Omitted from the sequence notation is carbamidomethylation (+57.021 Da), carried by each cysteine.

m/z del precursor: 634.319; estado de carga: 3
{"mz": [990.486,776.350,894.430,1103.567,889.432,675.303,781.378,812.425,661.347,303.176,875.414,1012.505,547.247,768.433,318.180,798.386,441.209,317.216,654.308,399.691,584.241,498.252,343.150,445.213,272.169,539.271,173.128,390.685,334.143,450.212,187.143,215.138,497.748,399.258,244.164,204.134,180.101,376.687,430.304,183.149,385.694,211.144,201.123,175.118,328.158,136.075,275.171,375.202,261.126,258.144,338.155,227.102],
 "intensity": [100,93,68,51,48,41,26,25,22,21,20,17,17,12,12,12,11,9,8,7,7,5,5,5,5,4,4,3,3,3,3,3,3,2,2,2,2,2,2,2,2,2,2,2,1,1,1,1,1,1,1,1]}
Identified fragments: y1 (175.118); y2 (303.176); y4 (547.247); y5 (675.303); y5^2 (338.155); y6 (776.350); y7 (889.432); y8 (990.486); y9 (1103.567); y13^2 (781.378); y15^2 (894.430); b2 (211.144); b7^2 (399.691); b9 (1012.505); b7-H2O^2 (390.685); b9-H2O^2 (497.748); a2 (183.149); internal-TL-CO (187.143); internal-TL (215.138); internal-PE (227.102); internal-PEGYH (584.241); imm. Y (136.075)
Assignment: LPEGYHTLTLTQEDQR, 99%
Modified residues: none
Formula: C82H129N23O29
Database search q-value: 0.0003
Measured neutral mass: 1899.935 Da
Residues whose order the peaks leave open: G4-T7, E13-D14

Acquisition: Digestion protease: trypsin. MS/MS acquired on Q Exactive.